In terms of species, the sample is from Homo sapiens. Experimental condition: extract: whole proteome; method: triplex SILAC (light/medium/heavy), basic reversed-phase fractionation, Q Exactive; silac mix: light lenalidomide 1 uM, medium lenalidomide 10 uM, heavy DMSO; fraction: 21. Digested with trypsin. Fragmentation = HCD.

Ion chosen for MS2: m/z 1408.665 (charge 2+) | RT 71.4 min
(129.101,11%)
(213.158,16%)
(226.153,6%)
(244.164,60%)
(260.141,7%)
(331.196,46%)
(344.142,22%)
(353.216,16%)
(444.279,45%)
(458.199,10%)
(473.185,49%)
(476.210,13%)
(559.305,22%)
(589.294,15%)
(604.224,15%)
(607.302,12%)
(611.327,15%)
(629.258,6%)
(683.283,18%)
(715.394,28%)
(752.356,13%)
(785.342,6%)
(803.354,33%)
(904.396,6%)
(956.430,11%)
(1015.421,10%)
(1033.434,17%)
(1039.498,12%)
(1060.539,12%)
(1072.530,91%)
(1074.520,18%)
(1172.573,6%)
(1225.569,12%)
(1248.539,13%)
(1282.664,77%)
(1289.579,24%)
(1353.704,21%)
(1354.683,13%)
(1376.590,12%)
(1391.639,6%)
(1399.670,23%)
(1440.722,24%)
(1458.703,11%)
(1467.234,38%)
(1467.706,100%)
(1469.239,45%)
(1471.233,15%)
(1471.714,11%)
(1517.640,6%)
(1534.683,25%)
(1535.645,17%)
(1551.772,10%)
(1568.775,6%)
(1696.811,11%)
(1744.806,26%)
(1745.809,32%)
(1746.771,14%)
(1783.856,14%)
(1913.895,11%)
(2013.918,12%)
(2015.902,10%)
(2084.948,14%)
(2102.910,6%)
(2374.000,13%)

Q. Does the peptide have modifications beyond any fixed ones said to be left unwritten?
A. Yes. To be listed: acetylation on the N-terminus.

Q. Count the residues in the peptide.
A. It has 27 residues.

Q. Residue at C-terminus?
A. It is lysine (K).

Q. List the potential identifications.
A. (ac)-TAEEMKATESGAQSAPLPMEGVDISPK - 99%

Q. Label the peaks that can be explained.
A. 244.164 y(2) | 331.196 y(3) | 444.279 y(4) | 559.305 y(5) | 715.394 y(7) | 1072.530 y(10) | 1282.664 y(12) | 1353.704 y(13) | 1440.722 y(14) | 1568.775 y(15) | 1783.856 y(18) | 1172.573 y(23)²⁺ | 344.142 b(3) | 473.185 b(4) | 604.224 b(5) | 803.354 b(7) | 904.396 b(8) | 1033.434 b(9) | 1248.539 b(12) | 1376.590 b(13) | 1744.806 b(17) | 129.101 y(1)-H2O | 226.153 y(2)-H2O | 1551.772 y(15)-NH3 | 785.342 b(7)-H2O | 1015.421 b(9)-H2O | 1517.640 b(15)-NH3 | 1399.670 precursor-H2O²⁺ | 260.141 int MK | 629.258 int PMEGVD | 1745.809 b(17)+i

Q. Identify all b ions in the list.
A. b3, b4, b5, b7, b8, b9, b12, b13 and b17.

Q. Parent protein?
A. Peptidyl-prolyl cis-trans isomerase FKBP4 (FKBP4, Q02790), residues 2 to 28.